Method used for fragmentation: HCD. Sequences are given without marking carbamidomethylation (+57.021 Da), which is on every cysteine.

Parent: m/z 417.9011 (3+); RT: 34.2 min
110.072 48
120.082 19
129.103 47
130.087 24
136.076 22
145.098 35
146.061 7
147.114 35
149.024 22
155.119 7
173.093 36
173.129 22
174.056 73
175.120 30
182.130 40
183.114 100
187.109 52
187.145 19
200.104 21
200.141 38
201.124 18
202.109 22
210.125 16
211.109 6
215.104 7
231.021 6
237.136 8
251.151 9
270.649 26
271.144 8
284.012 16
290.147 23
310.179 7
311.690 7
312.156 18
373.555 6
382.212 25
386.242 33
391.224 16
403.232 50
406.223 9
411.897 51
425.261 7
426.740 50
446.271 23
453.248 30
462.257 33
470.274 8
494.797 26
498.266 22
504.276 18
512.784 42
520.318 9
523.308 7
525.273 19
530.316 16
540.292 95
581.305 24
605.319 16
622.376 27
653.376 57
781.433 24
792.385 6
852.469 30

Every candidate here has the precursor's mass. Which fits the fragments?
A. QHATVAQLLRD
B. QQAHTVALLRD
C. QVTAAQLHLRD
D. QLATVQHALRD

Option C: QVTAAQLHLRD. Per candidate, the matched b and y ions number 2 for A, 2 for B, 11 for C and 2 for D.

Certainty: 0.99
Peak labels: 110.072 (H immonium); 145.098 (int(TA-CO)); 173.093 (int(TA)); 173.129 (int(VT-CO)); 183.114 (int(VT-H2O)); 200.104 (int(AQ)); 200.141 (a2); 201.124 (int(VT)); 210.125 (b2-H2O); 211.109 (b2-NH3); 251.151 (int(LH)); 270.649 (y4²⁺); 271.144 (int(AAQ)); 290.147 (y2); 312.156 (b3-NH3); 382.212 (b4-H2O); 391.224 (y6²⁺); 403.232 (y3); 411.897 (precursor-H2O³⁺); 426.740 (y7²⁺); 453.248 (b5-H2O); 462.257 (y8²⁺); 512.784 (y9²⁺); 540.292 (y4); 581.305 (b6-H2O); 653.376 (y5); 781.433 (y6); 852.469 (y7)